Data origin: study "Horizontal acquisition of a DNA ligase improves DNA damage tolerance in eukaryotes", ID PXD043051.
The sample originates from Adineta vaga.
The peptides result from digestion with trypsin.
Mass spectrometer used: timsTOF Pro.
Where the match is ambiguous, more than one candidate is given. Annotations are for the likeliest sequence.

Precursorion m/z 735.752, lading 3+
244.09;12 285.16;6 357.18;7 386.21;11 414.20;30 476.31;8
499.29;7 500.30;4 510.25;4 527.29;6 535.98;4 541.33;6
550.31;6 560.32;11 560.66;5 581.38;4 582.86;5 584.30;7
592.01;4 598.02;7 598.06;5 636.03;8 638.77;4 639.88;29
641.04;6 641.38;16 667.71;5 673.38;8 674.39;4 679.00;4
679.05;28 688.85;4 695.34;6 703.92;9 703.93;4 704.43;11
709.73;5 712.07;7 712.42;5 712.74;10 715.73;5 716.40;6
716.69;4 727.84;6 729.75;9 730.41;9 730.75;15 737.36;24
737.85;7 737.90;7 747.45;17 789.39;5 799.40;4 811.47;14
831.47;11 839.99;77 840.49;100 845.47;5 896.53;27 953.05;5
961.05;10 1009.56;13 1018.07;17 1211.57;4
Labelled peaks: y5 = 581.38, y8^2 +LTR = 476.31, y11^2 +PTE = 639.88, y12^2 +K = 703.93, y13^2 +S = 747.45, y14^2 +Q = 811.47, y15^2 +G = 839.99, y16^2 +L = 896.53, y17^2 +E = 961.05, y18^2 +N = 1018.07, y18^3 = 679.05, b3 +AVN = 285.16, b4 +E = 414.20, b5 +L = 527.29, b6 +G = 584.30, b8 +QS = 799.40, y15-17^2 = 831.47, y18-17^2 = 1009.56, b5-17 = 510.25, b7-17 = 695.34, a4 = 386.21, a5 = 499.29, precursor-18^3 = 729.75, int NE = 244.09, int NEL = 357.18, y15^2 iso1 = 840.49
Interpretation: AVNELGQSKPTELTRPVIPR (0.99)
Mods: none
Chemical formula: C96H165N29O30
Theoretical neutral mass: 2204.2277 Da
Backbone bonds with an ion: 10 of 19
Observed mass: 2204.234 Da
Residues whose order the peaks leave open: A1-V2, P10-E12, L13-R15, P16-R20